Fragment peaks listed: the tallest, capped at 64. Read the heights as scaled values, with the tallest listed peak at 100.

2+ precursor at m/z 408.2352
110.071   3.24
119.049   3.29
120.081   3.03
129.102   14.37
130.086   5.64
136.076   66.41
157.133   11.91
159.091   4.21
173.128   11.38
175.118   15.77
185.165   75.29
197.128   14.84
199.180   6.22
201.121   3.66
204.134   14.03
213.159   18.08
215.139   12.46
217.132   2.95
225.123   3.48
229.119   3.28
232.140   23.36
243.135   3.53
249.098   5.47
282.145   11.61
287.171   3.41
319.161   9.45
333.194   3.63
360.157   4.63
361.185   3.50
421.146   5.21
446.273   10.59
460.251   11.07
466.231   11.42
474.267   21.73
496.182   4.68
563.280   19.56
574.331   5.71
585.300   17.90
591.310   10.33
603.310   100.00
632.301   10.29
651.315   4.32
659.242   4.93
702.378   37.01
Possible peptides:
1) IVELEGR - high
PTMs: none; Matched intensity: 53%; Source protein: Golgi membrane protein 1 (GOLM1, A0A8P0N4I4); Observed mass: 814.456 Da; Residues whose order the peaks leave open: none
Fragment assignments: 603.310 y5, 185.165 a2, 702.378 y6, 232.140 y2, 474.267 y4, 213.159 b2, 585.300 y5-H2O, 175.118 y1, 215.139 internal EL-CO, 201.121 internal VE-CO, 243.135 internal EL, 361.185 y3, 225.123 internal EL-H2O, 229.119 internal VE
Likely interfering peptide: EHGDGYPFDGK, charge 3, m/z 407.84; its peaks: 204.134 y2, 319.161 y3, 466.231 y4, 496.182 b5, 563.280 y5, 659.242 b6

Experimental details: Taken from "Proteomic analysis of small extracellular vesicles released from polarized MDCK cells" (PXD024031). The specimen is from Canis lupus familiaris. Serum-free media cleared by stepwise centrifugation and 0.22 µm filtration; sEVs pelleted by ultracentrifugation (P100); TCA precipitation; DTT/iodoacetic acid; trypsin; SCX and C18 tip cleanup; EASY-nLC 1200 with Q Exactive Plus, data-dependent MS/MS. Recorded for this sample: strain: MDCK; material: small extracellular vesicles (100,000 g pellet) from conditioned medium; medium: culture medium without fetal bovine serum. Protease: trypsin.